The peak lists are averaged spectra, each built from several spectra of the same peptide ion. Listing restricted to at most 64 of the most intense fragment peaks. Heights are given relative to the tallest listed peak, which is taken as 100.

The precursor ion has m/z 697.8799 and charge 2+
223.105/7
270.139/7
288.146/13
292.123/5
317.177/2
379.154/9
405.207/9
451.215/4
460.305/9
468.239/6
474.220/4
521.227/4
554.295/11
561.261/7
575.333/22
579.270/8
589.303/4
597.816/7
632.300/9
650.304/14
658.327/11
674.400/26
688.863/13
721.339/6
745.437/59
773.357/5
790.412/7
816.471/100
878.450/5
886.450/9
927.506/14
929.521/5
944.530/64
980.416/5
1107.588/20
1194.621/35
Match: SLSYQAAVDSLLK [99%]
Monoisotopic mass: 1393.7453 Da | Share of listed intensity explained: 83% | Residues whose order the peaks leave open: S1-L2, S10-K13
Peak labels: [(816.471, "y8"), (944.530, "y9"), (745.437, "y7"), (1194.621, "y11"), (674.400, "y6"), (575.333, "y5"), (1107.588, "y10"), (927.506, "y9-NH3"), (650.304, "b6"), (688.863, "prec-H2O²⁺"), (554.295, "y10²⁺"), (379.154, "int SYQ"), (632.300, "b6-H2O"), (460.305, "y4"), (579.270, "b5"), (597.816, "y11²⁺"), (561.261, "b5-H2O"), (270.139, "b3-H2O"), (721.339, "b7"), (292.123, "int YQ"), (451.215, "b4"), (589.303, "y11-NH3²⁺")]

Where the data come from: Sample origin: Zea mays. For these spectra the fragmentation method was CID.